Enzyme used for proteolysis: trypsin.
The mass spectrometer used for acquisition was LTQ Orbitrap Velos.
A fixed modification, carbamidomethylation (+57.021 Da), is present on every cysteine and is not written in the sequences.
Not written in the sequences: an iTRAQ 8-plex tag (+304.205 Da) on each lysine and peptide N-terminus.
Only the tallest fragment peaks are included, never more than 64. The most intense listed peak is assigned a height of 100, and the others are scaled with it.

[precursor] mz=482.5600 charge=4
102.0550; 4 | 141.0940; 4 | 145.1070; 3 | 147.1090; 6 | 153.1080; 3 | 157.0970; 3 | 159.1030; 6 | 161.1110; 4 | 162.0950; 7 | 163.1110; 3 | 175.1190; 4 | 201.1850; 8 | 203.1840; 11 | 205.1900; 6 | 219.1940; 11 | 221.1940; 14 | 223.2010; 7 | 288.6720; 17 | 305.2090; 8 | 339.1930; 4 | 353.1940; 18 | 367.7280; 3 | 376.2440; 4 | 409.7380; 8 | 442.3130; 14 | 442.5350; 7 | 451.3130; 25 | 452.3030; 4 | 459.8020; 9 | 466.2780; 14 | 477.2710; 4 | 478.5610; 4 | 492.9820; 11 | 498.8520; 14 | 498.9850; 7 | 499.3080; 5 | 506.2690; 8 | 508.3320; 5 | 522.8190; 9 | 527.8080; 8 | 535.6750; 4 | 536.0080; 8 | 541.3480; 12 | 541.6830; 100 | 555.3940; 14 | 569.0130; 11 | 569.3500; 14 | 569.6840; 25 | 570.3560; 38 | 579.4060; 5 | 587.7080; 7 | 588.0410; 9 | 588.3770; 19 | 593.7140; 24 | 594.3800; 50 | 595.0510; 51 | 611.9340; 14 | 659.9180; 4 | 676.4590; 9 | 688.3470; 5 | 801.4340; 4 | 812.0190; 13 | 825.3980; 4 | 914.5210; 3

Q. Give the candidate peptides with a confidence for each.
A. RDELLLKK 90%

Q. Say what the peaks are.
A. 102.0550 is immonium E | 288.6720 is b2++ | 305.2090 is whole tag | 353.1940 is b3++ | 409.7380 is b4++ | 442.3130 is y2++ | 451.3130 is y1 | 466.2780 is b5++ | 492.9820 is b7+++ | 498.8520 is y3++ | 522.8190 is b6++ | 555.3940 is y4++ | 611.9340 is y5++ | 676.4590 is y6++ | 688.3470 is b3-NH3 | 801.4340 is b4-NH3 | 914.5210 is b5-NH3

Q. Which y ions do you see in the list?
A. y1, y2, y3, y4, y5 and y6.

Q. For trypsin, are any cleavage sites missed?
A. Missed cleavage count: 2; located after R1 and K7.